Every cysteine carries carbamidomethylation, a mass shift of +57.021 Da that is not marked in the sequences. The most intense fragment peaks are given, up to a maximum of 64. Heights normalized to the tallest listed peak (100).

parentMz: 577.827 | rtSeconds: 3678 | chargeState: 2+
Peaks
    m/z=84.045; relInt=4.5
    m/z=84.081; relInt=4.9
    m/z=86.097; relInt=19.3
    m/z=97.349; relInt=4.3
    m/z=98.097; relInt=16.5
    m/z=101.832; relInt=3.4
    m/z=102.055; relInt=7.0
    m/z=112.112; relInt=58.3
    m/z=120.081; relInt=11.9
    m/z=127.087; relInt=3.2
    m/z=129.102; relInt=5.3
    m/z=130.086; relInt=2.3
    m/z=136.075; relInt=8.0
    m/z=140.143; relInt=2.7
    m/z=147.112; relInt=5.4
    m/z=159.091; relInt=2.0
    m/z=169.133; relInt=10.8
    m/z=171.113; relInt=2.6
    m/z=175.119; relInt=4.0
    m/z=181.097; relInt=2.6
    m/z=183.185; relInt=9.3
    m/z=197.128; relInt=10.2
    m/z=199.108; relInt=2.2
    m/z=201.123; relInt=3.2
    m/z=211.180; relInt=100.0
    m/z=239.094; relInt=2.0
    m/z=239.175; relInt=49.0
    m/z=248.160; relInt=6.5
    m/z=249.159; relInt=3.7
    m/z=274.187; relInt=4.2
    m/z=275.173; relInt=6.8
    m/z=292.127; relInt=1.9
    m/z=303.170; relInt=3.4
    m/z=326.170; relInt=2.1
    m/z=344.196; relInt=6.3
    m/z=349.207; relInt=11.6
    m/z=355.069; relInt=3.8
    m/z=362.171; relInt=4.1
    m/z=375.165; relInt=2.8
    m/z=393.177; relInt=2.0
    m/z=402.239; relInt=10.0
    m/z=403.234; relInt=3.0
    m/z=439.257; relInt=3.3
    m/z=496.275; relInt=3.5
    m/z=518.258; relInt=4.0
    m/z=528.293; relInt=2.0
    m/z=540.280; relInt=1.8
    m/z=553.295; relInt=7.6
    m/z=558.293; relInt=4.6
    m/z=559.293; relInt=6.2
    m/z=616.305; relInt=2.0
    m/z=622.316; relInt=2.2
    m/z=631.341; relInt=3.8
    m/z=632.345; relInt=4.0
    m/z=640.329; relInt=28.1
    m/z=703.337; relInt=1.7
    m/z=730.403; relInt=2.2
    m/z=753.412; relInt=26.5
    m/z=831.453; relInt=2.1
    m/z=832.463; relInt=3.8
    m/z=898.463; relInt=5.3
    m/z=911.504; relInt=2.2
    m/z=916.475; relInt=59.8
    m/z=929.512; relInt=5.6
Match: [Delta:H(2)C(2)]-VLYLSGFTTK
Certainty: 65%
Measured neutral mass: 1153.639 Da
Explained peaks:
ion	m/z
y1	147.112
y2	248.160
y3	349.207
y4	496.275
y5	553.295
y6	640.329
y7	753.412
y8	916.475
b2	239.175
b3	402.239
y1-H2O	129.102
y1-NH3	130.086
y6-H2O	622.316
y8-H2O	898.463
a1	98.097
a2	211.180
int. LS	201.123
int. SGF	292.127
int. SGFT	393.177
imm. K-NH3	84.081
imm. L/I	86.097
imm. F	120.081
imm. Y	136.075

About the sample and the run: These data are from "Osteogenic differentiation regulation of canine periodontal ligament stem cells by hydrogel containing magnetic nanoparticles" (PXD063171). Taxon: Canis lupus lupus. The sample: material: periodontal ligament stem cells. Digest: trypsin. For these measurements the instrument was Q Exactive.